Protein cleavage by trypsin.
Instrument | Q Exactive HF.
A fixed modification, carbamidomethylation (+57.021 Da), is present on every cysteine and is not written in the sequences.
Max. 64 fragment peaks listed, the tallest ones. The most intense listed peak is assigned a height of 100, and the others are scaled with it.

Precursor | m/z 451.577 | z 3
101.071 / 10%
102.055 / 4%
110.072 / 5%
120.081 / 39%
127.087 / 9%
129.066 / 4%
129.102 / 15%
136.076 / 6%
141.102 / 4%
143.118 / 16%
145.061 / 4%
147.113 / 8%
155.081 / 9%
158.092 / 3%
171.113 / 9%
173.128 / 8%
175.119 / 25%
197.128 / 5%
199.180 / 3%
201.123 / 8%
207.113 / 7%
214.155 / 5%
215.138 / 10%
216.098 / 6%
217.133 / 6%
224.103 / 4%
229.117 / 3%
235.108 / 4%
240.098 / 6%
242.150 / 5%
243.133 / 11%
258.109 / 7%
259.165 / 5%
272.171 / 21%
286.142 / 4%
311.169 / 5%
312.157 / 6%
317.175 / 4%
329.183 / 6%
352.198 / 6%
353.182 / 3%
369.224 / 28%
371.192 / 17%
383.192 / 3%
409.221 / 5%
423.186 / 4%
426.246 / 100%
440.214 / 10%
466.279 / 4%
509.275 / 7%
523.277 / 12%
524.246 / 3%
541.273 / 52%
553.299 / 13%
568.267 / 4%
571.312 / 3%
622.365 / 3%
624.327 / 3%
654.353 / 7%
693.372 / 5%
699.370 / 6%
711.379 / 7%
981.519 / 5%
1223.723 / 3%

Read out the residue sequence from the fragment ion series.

The neutral mass calculated from the precursor m/z 451.577 and charge 3+ is 1351.709 Da.

y-ion series, C-terminus onward, starting at 19.018 (water plus a proton):
y1 175.119: +156.101 = R
y2 272.171: +97.052 = P
y3 369.224: +97.053 = P
y4 426.246: +57.022 = G
y5 541.273: +115.027 = D
y6 654.353: +113.080 = L/I
y7 711.379: +57.026 = G
Last y -> MH+ (whole peptide): 641.34 = a gap (residues unknown)

b fragments, read from the N-terminus, starting with one proton (1.007):
b2 243.133: +242.126 = tentatively E + L/I, or K + N, order unknown
b3 371.192: +128.059 = Q
b5 571.312: +200.120 = tentatively L/I + S, or T + V, order unknown
b 699.370: +128.058 = tentatively Q, or A + G, order unknown

Given the precursor mass, the b ion at 571.312 and the y ion at 711.379 break bonds that are 71.03 apart: A

Reading, N- to C-terminus: [242.126]Q[200.120]AGLDGPPR (unresolved stretches are given as masses). Each L may be isoleucine.

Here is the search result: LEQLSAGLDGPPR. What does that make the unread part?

- LE: calculated 242.127, observed 242.126
- LS: calculated 200.116, observed 200.120
Calculated mass 1351.710 Da; observed 1351.709 Da.

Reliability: 99%
Labelled peaks: 426.246 [y4], 541.273 [y5], 369.224 [y3], 175.119 [y1], 272.171 [y2], 371.192 [b3], 143.118 [int. GL-CO], 553.299 [b5-H2O], 243.133 [b2], 215.138 [a2], 101.071 [immonium Q], 155.081 [int. GP], 127.087 [int. GP-CO], 171.113 [int. GL], 201.123 [int. LS], 173.128 [int. LS-CO], 258.109 [int. EQ], 711.379 [y7], 654.353 [y6], 352.198 [y3-NH3], 240.098 [int. EQ-H2O], 699.370 [b7], 216.098 [int. SAG], 329.183 [int. QLS], 242.150 [int. QL], 409.221 [y4-NH3], 693.372 [y7-H2O], 311.169 [int. QLS-H2O], 214.155 [int. QL-CO], 129.066 [int. AG], 286.142 [int. GLD], 102.055 [immonium E], 383.192 [int. LDGP], 158.092 [y1-NH3], 229.117 [int. LD], 571.312 [b5], 524.246 [y5-NH3], 353.182 [b3-H2O]